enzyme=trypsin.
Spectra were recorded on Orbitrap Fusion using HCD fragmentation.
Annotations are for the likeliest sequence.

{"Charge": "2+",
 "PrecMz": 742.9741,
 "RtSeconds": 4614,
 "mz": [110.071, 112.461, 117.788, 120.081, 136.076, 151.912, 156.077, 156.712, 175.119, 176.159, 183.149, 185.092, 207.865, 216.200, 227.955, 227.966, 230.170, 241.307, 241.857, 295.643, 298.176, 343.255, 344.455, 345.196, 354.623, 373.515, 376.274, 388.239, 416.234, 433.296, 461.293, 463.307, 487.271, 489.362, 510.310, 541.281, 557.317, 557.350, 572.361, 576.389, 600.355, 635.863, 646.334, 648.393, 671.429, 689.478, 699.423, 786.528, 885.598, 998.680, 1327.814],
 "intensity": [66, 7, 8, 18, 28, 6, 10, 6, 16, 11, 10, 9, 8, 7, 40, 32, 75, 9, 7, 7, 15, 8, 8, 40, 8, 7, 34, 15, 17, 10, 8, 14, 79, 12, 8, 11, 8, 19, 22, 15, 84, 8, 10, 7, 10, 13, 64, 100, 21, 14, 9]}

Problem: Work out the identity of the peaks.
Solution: 185.09 [int. PS], 230.17 [cleaved tag], 298.18 [int. PSL], 345.20 [b1], 376.27 [y1], 388.24 [a2], 416.23 [b2], 487.27 [b3], 489.36 [y2], 572.36 [a4], 600.36 [b4], 671.43 [a5], 689.48 [y4], 699.42 [b5], 786.53 [y5], 885.60 [y6], 998.68 [y7]

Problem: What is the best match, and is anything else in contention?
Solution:
* (tmt)-DAALVPSLLK(tmt)	0.98

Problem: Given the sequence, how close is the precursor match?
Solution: Theory gives m/z 742.9763; the error is then -2.9 ppm.

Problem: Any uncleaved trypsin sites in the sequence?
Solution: Missed cleavages: none.

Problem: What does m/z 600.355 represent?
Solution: mz=600.355; ion=b4; description=the first 4 residues (DAAL), charge 1+